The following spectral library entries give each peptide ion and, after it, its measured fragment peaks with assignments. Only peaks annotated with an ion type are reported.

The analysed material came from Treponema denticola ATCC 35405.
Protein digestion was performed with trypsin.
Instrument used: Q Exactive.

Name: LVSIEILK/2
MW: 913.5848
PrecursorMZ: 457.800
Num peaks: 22
129.1023 36 y1-H2O
130.0863 19 y1-NH3
147.1129 34 y1
185.1649 100 a2
213.1596 13 b2
242.1862 6 y2-H2O
260.1968 36 y2
282.1815 6 b3-H2O
300.1910 3 b3
312.1536 5 internal SIE-H2O
330.1658 86 internal SIE
356.2177 5 internal IEI
373.2809 16 y3
429.2343 8 internal VSIE
443.2503 25 internal SIEI
484.3129 5 y4-H2O
502.3235 11 y4
524.3099 2 b5-H2O
542.3201 2 b5
615.4080 2 y5
702.4398 29 y6
801.5095 5 y7
P(correct): 99%

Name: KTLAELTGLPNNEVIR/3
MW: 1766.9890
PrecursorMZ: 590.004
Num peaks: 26
175.1191 30 y1
184.1079 5 internal PN-CO
185.1286 7 internal LA
187.1441 11 internal TL-CO
197.1286 23 internal TL-H2O
212.1030 20 internal PN
215.1389 15 internal TL
271.1762 6 y2-NH3
288.2030 13 y2
314.1709 6 internal LAE
370.2172 7 b7-H2O++
387.2708 19 y3
412.7165 10 y7-NH3++
421.2297 22 y7++
455.1862 11 internal PNNE
516.3162 12 y4
543.3144 19 b5
554.2554 6 internal PNNEV
630.3577 30 y5
727.3733 14 y6-NH3
744.4007 45 y6
796.4548 12 b8-H2O
814.4673 21 b8
824.4260 14 y7-NH3
841.4523 100 y7
1011.5501 5 y9
P(correct): 99%

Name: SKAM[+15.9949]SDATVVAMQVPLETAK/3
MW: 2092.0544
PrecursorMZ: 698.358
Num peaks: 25
129.1023 64 y1-H2O
130.0863 18 y1-NH3
147.1129 34 y1
200.1393 8 y2-H2O
201.1232 17 y2-NH3
319.1980 21 y3
329.6917 8 y6++
331.1435 13 internal AMQ
340.1873 29 internal PLE
430.2260 9 y4-H2O
441.2357 13 internal PLET
445.2085 12 b9-H2O++
448.2420 16 y4
561.3264 14 y5
640.3663 9 y6-H2O
658.3776 100 y6
757.4478 24 y7
790.3389 25 b8-H2O
808.3484 24 b8
868.4791 12 y8-NH3
889.4105 14 b9-H2O
907.4202 41 b9
1016.5446 9 y9
1077.5267 10 b11
1087.5819 8 y10
P(correct): 99%

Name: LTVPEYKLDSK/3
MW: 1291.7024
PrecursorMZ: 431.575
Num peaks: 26
129.1022 100 y1-H2O
130.0863 22 y1-NH3
136.0757 11 Imm-Y
147.1129 28 y1
187.1437 19 a2
197.1286 17 b2-H2O
215.1389 9 b2
216.1339 12 y2-H2O
234.1448 60 y2
349.1721 12 y3
357.2131 6 internal KLD
390.1671 15 internal PEY
444.2428 5 y4-H2O
462.2548 18 y4
481.2518 5 y8-H2O++
490.2596 32 y8++
518.2615 9 internal PEYK
520.2770 9 internal YKLD
534.2925 2 internal EYKL
590.3521 10 y5
631.3476 8 internal PEYKL
746.3733 21 internal PEYKLD
753.4160 26 y6
864.4470 6 y7-H2O
882.4558 19 y7
979.5068 17 y8
P(correct): 99%